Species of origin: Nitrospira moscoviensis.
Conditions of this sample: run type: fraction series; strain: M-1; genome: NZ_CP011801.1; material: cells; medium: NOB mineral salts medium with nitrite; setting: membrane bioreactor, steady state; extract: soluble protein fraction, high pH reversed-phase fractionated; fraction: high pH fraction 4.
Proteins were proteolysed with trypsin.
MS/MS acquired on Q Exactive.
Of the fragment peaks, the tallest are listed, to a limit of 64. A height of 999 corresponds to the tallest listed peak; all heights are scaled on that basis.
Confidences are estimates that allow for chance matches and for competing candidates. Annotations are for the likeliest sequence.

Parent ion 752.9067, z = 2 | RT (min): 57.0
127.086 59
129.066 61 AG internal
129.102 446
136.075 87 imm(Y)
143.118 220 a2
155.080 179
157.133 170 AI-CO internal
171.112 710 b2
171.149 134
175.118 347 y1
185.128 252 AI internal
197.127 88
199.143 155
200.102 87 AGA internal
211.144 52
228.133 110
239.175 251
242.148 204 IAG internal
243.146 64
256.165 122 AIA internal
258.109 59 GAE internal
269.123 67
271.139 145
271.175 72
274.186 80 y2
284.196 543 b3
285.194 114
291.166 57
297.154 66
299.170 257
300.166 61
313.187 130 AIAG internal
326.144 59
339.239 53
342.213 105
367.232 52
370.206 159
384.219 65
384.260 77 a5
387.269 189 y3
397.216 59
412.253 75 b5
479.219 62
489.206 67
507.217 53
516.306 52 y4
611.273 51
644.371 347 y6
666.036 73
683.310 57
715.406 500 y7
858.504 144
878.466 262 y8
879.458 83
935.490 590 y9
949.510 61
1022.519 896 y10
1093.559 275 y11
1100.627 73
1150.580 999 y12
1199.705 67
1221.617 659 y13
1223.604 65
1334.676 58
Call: VAIAGASGYAGAELVR
Assignment confidence: 99%
Elemental formula: C66H109N19O21
Theoretical neutral mass: 1503.8045 Da
Precursor mass error: -3.8 ppm
Intensity explained: 68%
Backbone bonds with an ion: 13 of 15
From protein: N-acetyl-gamma-glutamyl-phosphate reductase (argC, A0A0K2GB54)
Species: Nitrospira moscoviensis
Neutral mass: 1503.799 Da
Order not shown by the fragments: V1-A2, G11-A12